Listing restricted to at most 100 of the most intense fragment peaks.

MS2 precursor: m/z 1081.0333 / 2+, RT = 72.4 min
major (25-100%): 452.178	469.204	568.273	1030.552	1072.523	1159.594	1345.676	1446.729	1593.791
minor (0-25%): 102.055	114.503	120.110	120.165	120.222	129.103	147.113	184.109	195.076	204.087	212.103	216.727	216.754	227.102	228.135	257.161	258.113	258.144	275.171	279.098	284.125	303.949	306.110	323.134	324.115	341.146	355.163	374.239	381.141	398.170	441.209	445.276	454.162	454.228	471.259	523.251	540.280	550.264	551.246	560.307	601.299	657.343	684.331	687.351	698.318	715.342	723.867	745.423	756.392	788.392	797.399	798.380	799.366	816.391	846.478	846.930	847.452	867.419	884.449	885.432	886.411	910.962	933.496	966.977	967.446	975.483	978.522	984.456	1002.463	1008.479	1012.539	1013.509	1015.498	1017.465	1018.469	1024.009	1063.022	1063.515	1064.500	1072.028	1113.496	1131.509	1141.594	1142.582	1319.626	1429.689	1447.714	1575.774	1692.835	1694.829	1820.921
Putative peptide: NPEGAVFTWEPSTGKDAVQK
Conf.: firm, 99%
Not ruled out: none
PTMs: none; Molecular formula: C96H145N25O32; Calculated monoisotopic mass: 2160.0487 Da; Error: +1.5 ppm; Intensity explained: 83%; Bonds covered: 18 of 19; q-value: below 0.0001; Neutral mass: 2160.052 Da; Order taken from the database: G14-K15
Assignments:
y10 1030.552
b6 568.273
b5 469.204
y14 1593.791
y12 1345.676
y11 1159.594
precursor-NH3²⁺ 1072.523
y13 1446.729
b5-NH3 452.178
b7 715.342
b6-NH3 551.246
a6 540.280
b2 212.103
b3 341.146
b10 1131.509
y4 445.276
y2-NH3 258.144
y2 275.171
y19²⁺ 1024.009
b8 816.391
y17²⁺ 910.962
b4-NH3 381.141
internal PEGAV 454.228
precursor-H2O²⁺ 1072.028
b7-NH3 698.318
a5 441.209
b4 398.170
y5 560.307
y7 745.423
b8-H2O 798.380
internal PEGA 355.163
y11-H2O 1141.594
b3-H2O 323.134
y2-H2O 257.161
b9 1002.463
b3-NH3 324.115
y3 374.239
y18²⁺ 975.483
b9-H2O 984.456
b8-NH3 799.366
internal PEGAVF 601.299
b10-H2O 1113.496
y10-H2O 1012.539
y15²⁺ 846.930
y19-NH3²⁺ 1015.498
b2-NH3 195.076
y14²⁺ 797.399
a2 184.109
b6-H2O 550.264
y14-H2O 1575.774
y1 147.113
y9 933.496
internal VQ 228.135
a7 687.351
y18-NH3²⁺ 966.977
y14-H2O²⁺ 788.392
internal PSTGK 471.259
internal PE 227.102
y1-H2O 129.103
y11-NH3 1142.582
y13²⁺ 723.867
y8 846.478
internal PEG 284.125
y13-NH3 1429.689
y17 1820.921
imm. E 102.055

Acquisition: This one is from Mus musculus. Sample conditions: genotype: wild type; health: healthy. Digest: trypsin. Setup: Q Exactive HF-X, HCD.